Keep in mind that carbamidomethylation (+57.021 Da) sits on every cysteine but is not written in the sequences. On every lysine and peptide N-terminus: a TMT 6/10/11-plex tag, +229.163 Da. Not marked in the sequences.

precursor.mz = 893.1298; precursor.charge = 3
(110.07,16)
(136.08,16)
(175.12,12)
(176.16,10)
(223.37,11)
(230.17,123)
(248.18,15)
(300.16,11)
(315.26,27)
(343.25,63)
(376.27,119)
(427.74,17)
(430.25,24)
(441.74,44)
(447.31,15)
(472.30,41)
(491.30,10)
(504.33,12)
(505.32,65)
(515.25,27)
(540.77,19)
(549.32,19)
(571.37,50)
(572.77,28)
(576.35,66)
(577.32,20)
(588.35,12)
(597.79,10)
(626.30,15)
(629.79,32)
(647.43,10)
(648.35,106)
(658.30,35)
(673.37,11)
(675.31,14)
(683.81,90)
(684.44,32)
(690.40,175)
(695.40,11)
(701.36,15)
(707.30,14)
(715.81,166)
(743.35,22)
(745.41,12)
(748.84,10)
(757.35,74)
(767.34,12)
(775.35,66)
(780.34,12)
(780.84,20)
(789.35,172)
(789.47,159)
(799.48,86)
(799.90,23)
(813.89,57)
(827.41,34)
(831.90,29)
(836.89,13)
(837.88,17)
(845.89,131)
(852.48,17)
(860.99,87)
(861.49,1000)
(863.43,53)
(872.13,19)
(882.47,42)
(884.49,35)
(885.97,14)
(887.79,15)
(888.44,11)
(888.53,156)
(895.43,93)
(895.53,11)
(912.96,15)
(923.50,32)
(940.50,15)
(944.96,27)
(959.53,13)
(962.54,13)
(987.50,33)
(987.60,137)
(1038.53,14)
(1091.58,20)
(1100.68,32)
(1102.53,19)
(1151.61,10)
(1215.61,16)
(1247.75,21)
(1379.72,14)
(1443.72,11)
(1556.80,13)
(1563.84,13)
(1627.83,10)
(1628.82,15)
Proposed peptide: AEFAPHM(+15.99)DNGDFIVVVNAEK
ID confidence: 99%
PTMs: oxidation on M7 | Chemical formula: C114[13C]8H187N27[15N]2O36S | Monoisotopic mass: 2676.3623 Da | Matched intensity: 46% | Backbone bonds with an ion: 18 of 19 | From protein: Large ribosomal subunit protein uL13 (rplM, A0A6P1ZMX9) | Position in protein: 42-61 | Protein's organism: Oceanidesulfovibrio marinus | Neutral mass: 2676.368 Da | Stretches of unproven order: A1-E2
Explained peaks:
m/z 110.07: imm. H
m/z 230.17: intact tag
m/z 376.27: y1
m/z 430.25: b2
m/z 441.74: b6++
m/z 505.32: y2
m/z 515.25: b7++
m/z 549.32: a3
m/z 572.77: b8++
m/z 576.35: y3
m/z 577.32: b3
m/z 629.79: b9++
m/z 648.35: b4
m/z 658.30: b10++
m/z 673.37: y4-NH3
m/z 690.40: y4
m/z 707.30: b11-NH3++
m/z 715.81: b11++
m/z 745.41: b5
m/z 780.34: b12-H2O++
m/z 780.84: b12-NH3++
m/z 789.35: b12++
m/z 789.47: y5
m/z 836.89: b13-H2O++
m/z 845.89: b13++
m/z 882.47: b6
m/z 888.53: y6
m/z 895.43: b14++
m/z 944.96: b15++
m/z 987.60: y7
m/z 1100.68: y8
m/z 1247.75: y9
Another precursor seems to contribute: IEVIDYETM(+15.99)AK/2 at m/z 893.49, with y2 447.31, b2 472.30, b3 571.37, b4 684.44, y4 695.40, b5 799.48, b6 962.54, y6 987.50, b7 1091.58, y7 1102.53, y8 1215.61, y10 1443.72

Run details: Sample origin: Oceanidesulfovibrio marinus. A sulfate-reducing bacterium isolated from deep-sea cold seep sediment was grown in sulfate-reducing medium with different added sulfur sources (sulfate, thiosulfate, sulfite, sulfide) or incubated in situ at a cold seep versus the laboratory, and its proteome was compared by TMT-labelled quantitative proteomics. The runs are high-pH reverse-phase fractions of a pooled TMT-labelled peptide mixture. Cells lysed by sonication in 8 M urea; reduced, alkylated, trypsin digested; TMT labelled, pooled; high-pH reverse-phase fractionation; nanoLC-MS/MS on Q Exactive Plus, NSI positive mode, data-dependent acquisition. Digestion: trypsin. Fragmentation was carried out by HCD, with Q Exactive Plus as the instrument.